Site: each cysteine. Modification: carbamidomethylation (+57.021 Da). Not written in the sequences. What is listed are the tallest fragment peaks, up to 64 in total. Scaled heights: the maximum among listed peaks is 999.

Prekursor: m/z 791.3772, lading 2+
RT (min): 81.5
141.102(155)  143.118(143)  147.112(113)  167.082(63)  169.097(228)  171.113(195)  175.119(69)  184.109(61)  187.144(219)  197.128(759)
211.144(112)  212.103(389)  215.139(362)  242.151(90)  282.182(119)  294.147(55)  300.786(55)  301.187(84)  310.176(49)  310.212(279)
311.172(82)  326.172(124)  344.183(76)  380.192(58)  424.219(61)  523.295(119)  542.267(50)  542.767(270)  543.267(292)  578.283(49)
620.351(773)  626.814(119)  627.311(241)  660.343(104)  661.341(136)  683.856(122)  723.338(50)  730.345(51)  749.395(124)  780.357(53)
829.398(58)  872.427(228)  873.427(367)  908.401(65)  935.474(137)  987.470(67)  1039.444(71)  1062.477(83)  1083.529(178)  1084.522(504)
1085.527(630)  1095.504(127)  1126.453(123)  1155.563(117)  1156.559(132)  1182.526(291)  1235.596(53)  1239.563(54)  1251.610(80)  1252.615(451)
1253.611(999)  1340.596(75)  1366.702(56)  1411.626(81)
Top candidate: AVASASCWEPPGPPR, probability 99%
Formula: C69H104N20O21S
Theoretical neutral mass: 1580.7406 Da
Bonds covered: 9 of 14
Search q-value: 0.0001
Source protein: Ethanolamine kinase 2 (Etnk2, D3ZRW8)
Species: Rattus norvegicus
Precursor neutral mass: 1580.740 Da
Peak labels: y1 = 175.119, y5 = 523.295, y6 = 620.351, y7 = 749.395, y8 = 935.474, y9 = 1095.504, y10 = 1182.526, y12 = 1340.596, y13 = 1411.626, b2 = 171.113, b3 = 242.151, b4-H2O = 311.172, a2 = 143.118
Likely interfering peptide: ITLPAPNPDHVGGYK, charge 2, m/z 789.92; its peaks: y1 = 147.112, b2 = 215.139, y2 = 310.176, y4 = 424.219, y6 = 660.343, y8 = 872.427, y10 = 1083.529, y12 = 1251.610

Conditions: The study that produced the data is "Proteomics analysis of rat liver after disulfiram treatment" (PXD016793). The sample was taken from Rattus norvegicus. Experimental condition: strain: Sprague-Dawley; material: liver; treatment: none (standard diet alone); dose: 0 mg/kg body weight; medium: standard diet; time: 12 weeks. Cleaved with trypsin. Recorded with HCD fragmentation (instrument: Q Exactive).